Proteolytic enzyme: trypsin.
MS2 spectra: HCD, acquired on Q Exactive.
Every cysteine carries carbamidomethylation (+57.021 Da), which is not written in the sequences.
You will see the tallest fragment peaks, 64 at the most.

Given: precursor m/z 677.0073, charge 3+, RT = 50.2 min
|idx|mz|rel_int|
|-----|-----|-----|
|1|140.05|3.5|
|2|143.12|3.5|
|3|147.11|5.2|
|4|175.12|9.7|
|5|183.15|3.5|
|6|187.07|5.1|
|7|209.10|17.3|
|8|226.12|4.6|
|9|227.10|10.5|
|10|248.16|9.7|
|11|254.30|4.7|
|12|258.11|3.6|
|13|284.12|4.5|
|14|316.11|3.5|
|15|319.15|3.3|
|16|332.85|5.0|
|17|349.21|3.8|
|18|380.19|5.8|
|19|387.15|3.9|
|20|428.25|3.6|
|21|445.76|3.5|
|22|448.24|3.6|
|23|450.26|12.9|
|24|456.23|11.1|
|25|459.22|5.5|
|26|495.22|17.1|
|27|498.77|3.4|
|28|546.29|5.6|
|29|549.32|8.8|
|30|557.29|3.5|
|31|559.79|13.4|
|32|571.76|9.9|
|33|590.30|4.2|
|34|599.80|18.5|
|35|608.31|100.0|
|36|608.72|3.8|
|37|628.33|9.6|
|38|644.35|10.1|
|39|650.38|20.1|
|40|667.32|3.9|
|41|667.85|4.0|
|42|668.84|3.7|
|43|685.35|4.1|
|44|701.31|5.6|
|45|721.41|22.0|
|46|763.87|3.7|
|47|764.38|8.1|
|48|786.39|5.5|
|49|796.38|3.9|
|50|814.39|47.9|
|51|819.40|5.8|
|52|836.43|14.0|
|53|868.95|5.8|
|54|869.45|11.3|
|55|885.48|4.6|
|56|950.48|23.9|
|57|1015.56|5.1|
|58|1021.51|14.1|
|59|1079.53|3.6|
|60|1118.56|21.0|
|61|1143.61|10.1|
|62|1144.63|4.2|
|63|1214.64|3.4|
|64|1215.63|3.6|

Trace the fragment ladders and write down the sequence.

The precursor, m/z 677.0073 with charge state 3+, has neutral mass 2028.000 Da.

Reading the y ions from the C-terminus, with water plus a proton (19.018) as the start:
y1 147.11: +128.09 = K
y2 248.16: +101.05 = T
y3 349.21: +101.05 = T
y4 450.26: +101.05 = T
y5 549.32: +99.06 = V
y6 650.38: +101.06 = T
y7 721.41: +71.03 = A
y8 836.43: +115.02 = D
y9 950.48: +114.05 = N
y10 1021.51: +71.03 = A
y11 1118.56: +97.05 = P
The gap from the last y ion to the whole peptide (MH+) is 910.45, which corresponds to a gap (residues unknown)

Take a proton (1.007) as the start and read the b series from the N-terminus:
b? 428.25: +427.24 = a gap (residues unknown)
b? 557.29: +129.04 = E
b? 628.33: +71.04 = A
b? 685.35: +57.02 = G
b? 814.39: +129.04 = E
b? 1079.53: +265.14 = a gap that could be H + K

Between the cleavages of b 814.39 and y 1118.56, by the precursor mass: 97.06 = P

These singly charged ions give only part of the sequence: [427.24]EAGEPPANDATVTTTK.

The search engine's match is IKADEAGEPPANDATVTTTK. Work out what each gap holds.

427.24: IKAD, 427.243 by calculation
Its calculated mass is 2028.001 Da, and the precursor gives 2028.000.

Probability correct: 0.99
Ion assignments: 147.11 is y1, 187.07 is int. AD, 227.10 is int. EP, 248.16 is y2, 258.11 is int. EAG, 284.12 is int. GEP, 316.11 is int. ADE, 349.21 is y3, 380.19 is int. PPAN, 387.15 is int. ADEA, 428.25 is b4, 450.26 is y4, 456.23 is b9(2+), 495.22 is int. PPAND, 549.32 is y5, 557.29 is b5, 559.79 is y11(2+), 599.80 is y12-NH3(2+), 608.31 is y12(2+), 628.33 is b6, 650.38 is y6, 685.35 is b7, 721.41 is y7, 786.39 is a8, 796.38 is b8-H2O, 814.39 is b8, 819.40 is y8-NH3, 836.43 is y8, 950.48 is y9, 1021.51 is y10, 1079.53 is b11, 1118.56 is y11, 1215.63 is y12